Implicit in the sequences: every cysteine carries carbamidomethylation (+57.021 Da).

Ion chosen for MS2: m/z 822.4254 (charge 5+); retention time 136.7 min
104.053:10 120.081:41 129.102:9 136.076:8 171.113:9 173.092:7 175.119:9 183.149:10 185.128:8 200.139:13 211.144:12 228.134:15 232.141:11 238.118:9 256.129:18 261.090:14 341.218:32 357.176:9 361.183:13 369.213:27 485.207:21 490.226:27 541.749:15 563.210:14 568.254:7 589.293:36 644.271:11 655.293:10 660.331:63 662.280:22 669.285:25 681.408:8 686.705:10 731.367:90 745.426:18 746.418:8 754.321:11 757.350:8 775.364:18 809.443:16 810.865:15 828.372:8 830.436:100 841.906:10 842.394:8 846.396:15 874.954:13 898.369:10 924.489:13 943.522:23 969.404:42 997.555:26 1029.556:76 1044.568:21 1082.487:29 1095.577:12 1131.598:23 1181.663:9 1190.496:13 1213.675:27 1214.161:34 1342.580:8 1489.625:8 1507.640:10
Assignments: imm. M 104.05, imm. Y 136.08, y1 175.12, int(PTG-H2O) 238.12, int(PTG) 256.13, int(LNL) 341.22, int(ELN) 357.18, int(LPTG) 369.21, b9²⁺ 485.21, b10²⁺ 541.75, b5 568.25, b6 655.29, y6-CH4SO 681.41, y17³⁺ 686.71, y21³⁺ 809.44, b15²⁺ 841.91, y14²⁺ 874.95, b8 898.37, y15²⁺ 924.49, b9 969.40, y17-CH4SO²⁺ 997.56, y17²⁺ 1029.56, b10 1082.49, y21-CH4SO²⁺ 1181.66, y21²⁺ 1213.68, b12 1342.58
Top candidate: HLEGMSDQAIMELNLPTGIPIVYELDQNLKPTKPM[+15.9949]R
Match confidence: 0.90
Next best: none in contention
Molecular formula: C180H295N47O56S3; Precursor error: +1.5 ppm; Explained intensity: 37%; Bonds covered: 11 of 35; Protein: Phosphoglycerate mutase 2 (Pgam2, O70250); Position in protein: 196-231; Observed mass: 4107.091 Da

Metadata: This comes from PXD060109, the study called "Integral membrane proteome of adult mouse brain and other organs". Sample origin: Mus musculus. Cleavage enzyme: trypsin.